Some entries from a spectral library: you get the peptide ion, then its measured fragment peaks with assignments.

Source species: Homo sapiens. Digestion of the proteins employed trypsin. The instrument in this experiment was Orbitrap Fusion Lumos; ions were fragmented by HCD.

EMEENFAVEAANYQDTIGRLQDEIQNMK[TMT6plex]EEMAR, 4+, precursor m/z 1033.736
[1527.750,12] [1492.676,5] [1492.238,10] [1491.758,5](y_23^2) [1457.171,5]
[1456.219,6](y_22^2) [1399.181,7](y_21^2) [1391.176,4] [1378.131,4] [1318.161,9]
[1309.654,6] [1254.139,9] [1248.605,6] [1245.115,6](y_19-NH3^2) [1237.598,4]
[1206.229,5] [1205.593,14] [1205.287,5] [1196.618,26](y_18^2 iso1) [1196.123,14](y_18^2)
[1187.608,5](y_18-NH3^2) [1167.243,13](y_28^3) [1162.227,5] [1118.551,82](y_27^3 iso1) [1118.226,28](y_27^3)
[1112.551,10] [1098.528,4] [1094.873,79](y_26^3 iso1) [1094.544,34](y_26^3) [1089.188,8]
[1080.541,9](y_16-NH3^2) [1061.850,100](y_25^3 iso1) [1061.518,41](y_25^3) [1055.845,26] [1055.515,9]
[1018.836,73](y_24^3 iso1) [1018.502,28](y_24^3) [1012.832,4] [994.822,23](y_23^3) [982.497,5](y_14^2)
[971.474,20] [971.152,8](y_22^3) [933.459,11] [933.135,5](y_21^3) [879.116,4]
[862.421,4] [834.294,4](b_7-NH3) [816.289,4] [804.406,41](y_11^2) [798.084,32](y_18^3 iso1)
[797.747,16](y_18^3) [796.391,4] [795.905,6](y_11-NH3^2) [780.288,4](b_6) [762.276,19](b_6-H2O)
[740.387,13](y_10^2 iso1) [739.891,8](y_10^2) [735.271,7] [683.344,5](y_9^2) [633.223,4](b_5)
[619.820,4] [616.194,7](b_5-NH3) [615.201,4](b_5-H2O) [520.199,4] [506.238,10](y_4)
[502.190,5] [501.168,5](b_4-H2O) [445.174,6] [391.161,5](internal ENF) [390.134,13](b_3)
[377.197,10](y_3) [374.133,5] [373.137,11](internal EEN) [372.122,16](b_3-H2O) [355.124,16](internal EEN-H2O)
[337.113,5] [333.156,10](internal NFA) [300.155,11](internal AVE) [262.118,11] [261.090,14](b_2)
[259.092,19] [244.092,8] [243.080,16](b_2-H2O) [241.082,15] [234.124,8]
[233.095,19](a_2) [230.170,6](cleaved tag) [229.118,6] [226.083,8] [219.113,4]
[215.084,9] [199.071,4] [185.091,13] [178.336,23] [178.316,14]
[175.118,10](y_1) [171.113,6] [167.081,22] [143.117,10] [120.080,10](imm(F))
Confidence: 0.99

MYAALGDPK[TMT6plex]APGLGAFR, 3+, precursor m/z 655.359
[1513.823,2] [1371.758,1] [1258.677,2] [1242.740,2](y_10) [1154.670,5]
[1153.665,5] [1152.666,2] [1088.631,6] [1085.623,10] [1080.624,1]
[1068.623,2] [934.517,2] [922.547,1] [921.578,1] [917.513,5]
[917.032,2] [882.522,1] [880.403,2] [853.501,2] [835.982,21]
[835.483,8](y_15^2) [826.976,1](y_15-NH3^2) [821.445,3] [800.464,12](y_14^2 iso1) [799.964,9](y_14^2)
[793.509,1](internal PK[TMT6plex]APGL) [788.438,5](y_8) [779.368,1] [771.439,3] [764.945,12]
[764.444,6](y_13^2) [762.444,1] [717.402,12](y_7) [708.405,17](y_12^2 iso1) [707.903,12](y_12^2)
[700.375,2](y_7-NH3) [698.403,2] [680.414,1] [679.389,2](y_11^2) [670.883,1](y_11-NH3^2)
[664.316,2] [657.389,1] [629.380,2] [629.267,1] [627.357,1]
[623.376,2] [622.381,100](y_10^2 iso1) [621.879,90](y_10^2) [621.366,2] [620.349,2](y_6)
[613.368,2](y_10-NH3^2) [599.876,2] [599.374,1] [573.848,2] [573.354,2](y_9^2)
[563.339,2] [535.345,2] [534.844,1] [526.353,5](internal PK[TMT6plex]A) [498.364,1]
[490.318,3] [489.362,1] [471.951,2] [461.292,2] [457.294,2]
[455.317,3](internal PK[TMT6plex]) [450.245,2](y_4) [437.184,3](b_4) [409.192,1](a_4) [406.243,1]
[386.261,3] [376.276,5] [366.149,17](b_3) [363.171,1] [359.212,1]
[344.212,2] [343.253,1] [313.243,1] [306.145,5](internal YAA) [305.160,2](y_2-NH3)
[295.111,14](b_2) [286.138,2](internal LGD) [267.116,44](a_2) [256.166,2](internal AAL) [235.108,4](internal YA)
[230.170,14](cleaved tag) [225.098,2] [222.095,13] [207.113,3](internal YA-CO) [178.336,4]
[178.316,2] [175.119,7](y_1) [159.092,3] [157.133,2] [148.075,3]
[146.061,1] [136.075,9](imm(Y)) [120.081,3](imm(F)) [115.086,1] [110.071,2]
Confidence: 0.99

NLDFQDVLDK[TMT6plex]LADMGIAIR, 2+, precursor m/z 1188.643
[1759.985,2] [1717.882,5](b_13 iso1) [1716.888,3](b_13) [1644.964,4] [1643.987,2](y_13)
[1602.871,2] [1545.896,10](y_12 iso1) [1544.897,7](y_12) [1531.834,3] [1530.816,2](b_11)
[1490.796,2] [1487.844,4] [1486.854,3] [1432.813,10](y_11 iso1) [1431.808,8](y_11)
[1418.753,5](b_10 iso1) [1417.751,4](b_10) [1415.790,2] [1374.746,3] [1316.785,14](y_10)
[1257.696,2] [1180.629,37](parent-NH3^2 iso1) [1180.134,14](parent-NH3^2) [1172.109,4] [1171.627,5]
[1159.656,7] [1142.655,3] [1137.116,7] [1132.122,7] [1099.614,3]
[1075.579,17] [1075.076,4](y_17^2) [1066.574,2](y_17-NH3^2) [1045.567,2] [1029.588,2]
[1018.066,53] [1017.561,15](y_16^2) [1009.062,2](y_16-NH3^2) [991.548,2] [984.592,7]
[959.535,13](y_9) [944.528,7] [944.020,2](y_15^2) [936.013,3] [885.525,5]
[880.504,9] [880.003,4](y_14^2) [846.450,14](y_8) [832.386,2](b_7) [822.990,49](y_13^2 iso1)
[822.489,31](y_13^2) [775.412,11](y_7) [773.455,8](y_12^2 iso1) [772.956,6](y_12^2) [772.443,4]
[758.387,3](y_7-NH3) [741.441,2] [733.318,4](b_6) [716.915,5] [716.416,3](y_11^2)
[660.386,100](y_6) [658.900,63](y_10^2) [657.415,11](internal DK[TMT6plex]LA) [643.367,2](y_6-NH3) [629.259,2]
[618.286,2](b_5) [586.375,2](internal LDK[TMT6plex]) [529.346,8](y_5) [506.189,6](internal DFQD) [490.229,6](b_4)
[489.276,2] [472.323,3](y_4) [462.236,3](a_4) [391.163,7](internal DFQ) [373.191,3](internal MGIA)
[359.241,8](y_3) [343.162,20](b_3) [342.214,5](y_3-NH3) [326.136,3](b_3-NH3) [302.154,2](internal MGI)
[288.203,4](y_2) [284.125,2] [276.135,3](internal FQ) [271.177,4](y_2-NH3) [244.093,5](internal QD)
[235.108,4] [230.170,26](cleaved tag) [228.134,28](b_2) [211.108,7](b_2-NH3) [200.139,19](a_2)
[188.160,2] [183.113,2] [178.339,4] [178.319,6] [175.156,3]
[175.119,28](y_1) [158.092,3](y_1-NH3) [157.133,4] [132.123,6] [120.081,5](imm(F))
Confidence: 0.99

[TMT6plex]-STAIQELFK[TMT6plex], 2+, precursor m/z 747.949
[1457.025,5] [1339.775,53] [1338.767,25] [1337.758,21] [1265.734,17]
[1178.694,10](y_8) [1119.617,17](b_8) [1077.646,14](y_7) [1006.611,25](y_6) [972.555,39](b_7)
[944.581,6] [893.529,34](y_5) [876.507,9](y_5-NH3) [859.470,58](b_6) [831.472,10](a_6)
[765.471,24](y_4) [739.432,9](parent-NH3^2) [738.946,14](parent-H2O^2) [730.430,34](b_5) [725.937,9]
[702.436,7](a_5) [636.427,30](y_3) [602.372,47](b_4) [574.380,16](a_4) [523.345,39](y_2)
[499.533,5] [489.287,55](b_3) [471.275,6](b_3-H2O) [461.293,11](a_3) [445.264,10]
[418.249,31](b_2) [417.260,6] [409.234,6] [390.255,6](a_2) [376.276,50](y_1)
[368.334,6] [368.226,6] [362.809,5] [360.294,5] [317.203,23](b_1)
[289.209,10](a_1) [230.170,100](cleaved tag) [230.146,8] [191.242,6] [178.324,48]
[173.149,6] [136.076,6] [132.125,4] [122.206,4] [120.081,9](imm(F))
[110.071,7]
Confidence: 0.99